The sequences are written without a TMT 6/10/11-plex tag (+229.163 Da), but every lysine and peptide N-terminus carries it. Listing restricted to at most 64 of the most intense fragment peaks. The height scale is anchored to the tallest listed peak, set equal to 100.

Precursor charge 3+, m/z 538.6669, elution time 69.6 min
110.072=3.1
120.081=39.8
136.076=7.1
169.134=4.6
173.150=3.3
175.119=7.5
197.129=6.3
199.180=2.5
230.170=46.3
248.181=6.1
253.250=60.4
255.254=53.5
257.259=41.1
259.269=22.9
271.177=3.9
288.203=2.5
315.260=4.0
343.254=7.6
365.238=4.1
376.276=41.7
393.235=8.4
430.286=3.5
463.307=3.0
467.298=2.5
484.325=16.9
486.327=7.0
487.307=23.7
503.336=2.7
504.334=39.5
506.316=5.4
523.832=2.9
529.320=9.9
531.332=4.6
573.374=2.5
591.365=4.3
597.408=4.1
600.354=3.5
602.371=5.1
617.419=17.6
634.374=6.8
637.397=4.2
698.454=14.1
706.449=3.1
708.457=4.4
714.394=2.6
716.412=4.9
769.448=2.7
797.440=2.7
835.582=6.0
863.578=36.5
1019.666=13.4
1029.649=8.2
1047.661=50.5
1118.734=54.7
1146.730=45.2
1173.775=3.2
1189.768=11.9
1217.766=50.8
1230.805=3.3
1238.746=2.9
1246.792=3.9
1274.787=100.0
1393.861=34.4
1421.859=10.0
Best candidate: ISTANSLTLPVLR 90%
Calculated monoisotopic mass: 1612.9715 Da
Explained intensity: 14%
Cleavages seen: 10 of 12
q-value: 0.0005
Residues whose order the peaks leave open: S6-L7, P10-V11
Peak assignments:
m/z 175.119: y(1)+
m/z 230.170: whole tag
m/z 271.177: y(2)-NH3+
m/z 288.203: y(2)+
m/z 315.260: a(1)+
m/z 343.254: b(1)+
m/z 430.286: b(2)+
m/z 467.298: y(4)-NH3+
m/z 484.325: y(4)+
m/z 503.336: a(3)+
m/z 531.332: b(3)+
m/z 597.408: y(5)+
m/z 602.371: b(4)+
m/z 698.454: y(6)+
m/z 716.412: b(5)+
m/z 1421.859: b(12)-H2O+
Probably co-isolated: YLKPSVAGFLLQK [z=4] - y(1)+ 376.276, y(2)+ 504.334, b(2)+ 506.316, y(3)+ 617.419, b(3)+ 863.578, b(5)+ 1047.661, b(6)+ 1146.730, b(7)+ 1217.766, b(8)+ 1274.787

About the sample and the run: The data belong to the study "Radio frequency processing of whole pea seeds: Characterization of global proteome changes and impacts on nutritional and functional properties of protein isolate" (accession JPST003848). The sample under study is from Lathyrus oleraceus subsp. oleraceus. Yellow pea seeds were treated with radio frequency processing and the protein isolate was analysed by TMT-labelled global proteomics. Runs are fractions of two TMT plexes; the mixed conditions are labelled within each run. Sample details: material: seed protein isolate. Enzyme used for proteolysis: trypsin. MS/MS acquired on Q Exactive.